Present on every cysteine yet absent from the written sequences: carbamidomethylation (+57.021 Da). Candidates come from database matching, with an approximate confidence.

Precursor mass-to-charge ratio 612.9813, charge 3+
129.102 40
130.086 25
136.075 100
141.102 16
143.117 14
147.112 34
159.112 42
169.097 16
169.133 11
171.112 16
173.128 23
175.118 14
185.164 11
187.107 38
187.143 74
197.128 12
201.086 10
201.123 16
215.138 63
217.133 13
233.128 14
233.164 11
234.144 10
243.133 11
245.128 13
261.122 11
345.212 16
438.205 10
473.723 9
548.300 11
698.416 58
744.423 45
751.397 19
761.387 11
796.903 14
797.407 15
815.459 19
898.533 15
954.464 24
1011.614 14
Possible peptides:
1. FPASFFSTHAPVAQTTK, 90%
PTMs: none
Error: +0.8 ppm
Bond coverage: 6 of 16
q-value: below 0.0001
Organism: Sparus aurata
Measured neutral mass: 1835.922 Da
Order not shown by the fragments: F1-P2, S4-H9, P11-V12, A13-T16
Fragment matches: 129.10 y1-H2O; 130.09 y1-NH3; 147.11 y1; 217.13 a2; 245.13 b2; 548.30 y5; 744.42 y7; 761.39 y14²⁺; 796.90 y15²⁺; 797.41 y15²⁺+i; 815.46 y8

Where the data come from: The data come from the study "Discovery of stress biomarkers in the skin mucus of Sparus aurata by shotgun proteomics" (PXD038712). The origin of the sample is Sparus aurata. Experimental condition: material: skin mucus; treatment: hypoxia. The digesting enzyme was trypsin. The instrument in this experiment was Q Exactive.